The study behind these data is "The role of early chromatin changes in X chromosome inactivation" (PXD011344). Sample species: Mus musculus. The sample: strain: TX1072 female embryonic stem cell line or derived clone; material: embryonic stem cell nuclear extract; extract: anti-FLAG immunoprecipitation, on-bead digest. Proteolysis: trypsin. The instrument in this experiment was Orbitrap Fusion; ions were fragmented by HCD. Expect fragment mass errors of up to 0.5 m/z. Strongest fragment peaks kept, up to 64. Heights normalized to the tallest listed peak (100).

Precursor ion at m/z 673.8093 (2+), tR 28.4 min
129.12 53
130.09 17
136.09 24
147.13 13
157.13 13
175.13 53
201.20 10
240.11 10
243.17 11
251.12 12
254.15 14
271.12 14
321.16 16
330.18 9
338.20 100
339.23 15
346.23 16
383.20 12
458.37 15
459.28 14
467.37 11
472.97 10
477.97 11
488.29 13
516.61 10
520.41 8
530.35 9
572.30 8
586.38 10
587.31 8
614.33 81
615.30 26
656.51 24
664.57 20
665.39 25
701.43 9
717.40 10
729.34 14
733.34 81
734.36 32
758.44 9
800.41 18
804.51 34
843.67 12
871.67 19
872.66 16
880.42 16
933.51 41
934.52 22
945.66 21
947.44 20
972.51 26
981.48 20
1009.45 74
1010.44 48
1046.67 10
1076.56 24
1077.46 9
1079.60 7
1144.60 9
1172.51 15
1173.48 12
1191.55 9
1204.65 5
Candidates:
1. GGREFADFEYR [0.99]
Fragment matches: {"y2": 338.20, "y4": 614.33, "b7": 733.34, "b9": 1009.45, "y1": 175.13, "b9 isotope": 1010.44, "b7 isotope": 734.36, "y4 isotope": 615.30, "y8": 1076.56, "imm. Y": 136.09, "a9": 981.48, "y7": 947.44, "y6": 800.41, "b8": 880.42, "y2-NH3": 321.16, "b10": 1172.51, "b3-NH3": 254.15, "b3": 271.12, "y5": 729.34, "y1-H2O": 157.13, "b4-NH3": 383.20, "b10 isotope": 1173.48, "a3": 243.17, "y3": 467.37, "y8 isotope": 1077.46}